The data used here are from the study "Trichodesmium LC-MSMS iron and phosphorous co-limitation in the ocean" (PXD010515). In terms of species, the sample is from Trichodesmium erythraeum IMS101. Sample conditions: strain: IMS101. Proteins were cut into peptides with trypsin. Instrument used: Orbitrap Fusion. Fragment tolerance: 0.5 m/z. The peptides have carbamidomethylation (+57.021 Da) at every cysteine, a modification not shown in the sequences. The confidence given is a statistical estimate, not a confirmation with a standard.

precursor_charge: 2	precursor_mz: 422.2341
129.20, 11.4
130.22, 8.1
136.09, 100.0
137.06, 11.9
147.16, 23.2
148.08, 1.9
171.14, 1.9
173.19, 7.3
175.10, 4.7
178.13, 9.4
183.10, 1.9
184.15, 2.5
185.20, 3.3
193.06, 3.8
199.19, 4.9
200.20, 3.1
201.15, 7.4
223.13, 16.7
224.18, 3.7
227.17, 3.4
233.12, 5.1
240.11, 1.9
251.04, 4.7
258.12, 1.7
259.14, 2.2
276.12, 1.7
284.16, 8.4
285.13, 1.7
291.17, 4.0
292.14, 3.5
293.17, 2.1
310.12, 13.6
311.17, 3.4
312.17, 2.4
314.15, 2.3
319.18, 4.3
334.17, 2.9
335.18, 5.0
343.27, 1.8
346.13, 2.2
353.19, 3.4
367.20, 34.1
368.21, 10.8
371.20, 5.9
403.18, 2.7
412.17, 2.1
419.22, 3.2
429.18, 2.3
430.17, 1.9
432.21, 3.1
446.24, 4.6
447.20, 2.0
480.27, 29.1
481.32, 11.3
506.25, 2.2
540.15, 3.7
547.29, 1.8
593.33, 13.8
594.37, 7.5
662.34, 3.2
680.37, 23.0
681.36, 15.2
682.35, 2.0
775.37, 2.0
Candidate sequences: {"YSILGYK": "99%"}
Chemical formula: C41H62N8O11
Intensity explained: 39%
Bond coverage: 6 of 6
Protein match: Nitrogenase molybdenum-iron protein beta chain (nifK, O84930)
Species: Trichodesmium erythraeum
Peaks accounted for: 367.20 (y3+), 480.27 (y4+), 147.16 (y1+), 680.37 (y6+), 223.13 (a2+), 593.33 (y5+), 310.12 (y2+), 481.32 (y4+ M+1), 368.21 (y3+ M+1), 233.12 (b2-H2O+), 251.04 (b2+), 662.34 (y6-H2O+), 346.13 (b3-H2O+), 506.25 (a5+)